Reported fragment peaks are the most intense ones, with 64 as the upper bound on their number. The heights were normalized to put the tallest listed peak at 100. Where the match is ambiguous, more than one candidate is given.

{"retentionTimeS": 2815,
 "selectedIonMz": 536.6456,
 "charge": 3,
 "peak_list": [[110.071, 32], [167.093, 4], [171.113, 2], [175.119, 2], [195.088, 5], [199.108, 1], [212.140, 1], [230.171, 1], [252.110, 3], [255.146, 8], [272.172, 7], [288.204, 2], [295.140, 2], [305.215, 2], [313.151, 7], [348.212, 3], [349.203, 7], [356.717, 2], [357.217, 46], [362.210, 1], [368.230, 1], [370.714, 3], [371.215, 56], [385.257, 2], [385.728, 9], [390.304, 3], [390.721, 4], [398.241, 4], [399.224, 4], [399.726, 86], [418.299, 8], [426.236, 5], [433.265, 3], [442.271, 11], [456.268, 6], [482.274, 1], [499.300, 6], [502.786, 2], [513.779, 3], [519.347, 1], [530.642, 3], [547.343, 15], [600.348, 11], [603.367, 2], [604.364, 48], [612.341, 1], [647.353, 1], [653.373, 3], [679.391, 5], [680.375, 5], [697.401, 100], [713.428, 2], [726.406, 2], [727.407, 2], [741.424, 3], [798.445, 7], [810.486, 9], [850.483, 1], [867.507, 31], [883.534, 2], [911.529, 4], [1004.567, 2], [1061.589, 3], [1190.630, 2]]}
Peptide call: (+304.21)-LEGHGLPTNLPR (0.99)
Mods: a TMTpro tag on the N-terminus | Elemental formula: C65[13C]7H119N19[15N]2O20 | Matched intensity: 84% | Bonds covered: 11 of 11 | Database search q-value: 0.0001 | From protein: EH domain-containing protein 2 (Ehd2, Q8BH64) | Species: Mus musculus | Measured neutral mass: 1606.915 Da | Residues the ladder does not order: none
Labelled peaks:
110.07	imm. H
167.09	int. GH-CO
171.11	int. GL
175.12	y1+
195.09	int. GH
199.11	int. PT
252.11	int. GHG
255.15	y2-NH3+
272.17	y2+
295.14	int. PTN-H2O
305.22	tag ion
313.15	int. PTN
349.20	y6++
362.21	b4-H2O++
368.23	y3-NH3+
371.22	b4++
385.26	y3+
390.30	a1+
390.72	b5-H2O++
399.73	b5++
418.30	b1+
426.24	int. LPTN
456.27	b6++
482.27	y4-NH3+
499.30	y4+
502.79	y9++
519.35	a2+
530.64	precursor-H2O+++
547.34	b2+
600.35	y5+
604.36	b3+
612.34	b9++
679.39	y6-H2O+
680.38	y6-NH3+
697.40	y6+
713.43	a4+
741.42	b4+
798.45	b5+
810.49	y7+
850.48	y8-NH3+
867.51	y8+
883.53	a6+
911.53	b6+
1004.57	y9+
1061.59	y10+
1190.63	y11+

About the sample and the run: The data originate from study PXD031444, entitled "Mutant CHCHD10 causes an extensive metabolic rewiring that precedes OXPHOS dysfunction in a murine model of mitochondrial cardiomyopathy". Organism(s): Mus musculus. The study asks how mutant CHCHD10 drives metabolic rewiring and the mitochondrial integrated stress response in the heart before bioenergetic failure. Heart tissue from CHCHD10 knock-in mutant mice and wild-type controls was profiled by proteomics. Experimental condition: material: heart. enzyme=trypsin. The instrument in this experiment was Orbitrap Fusion Lumos; ions were fragmented by HCD.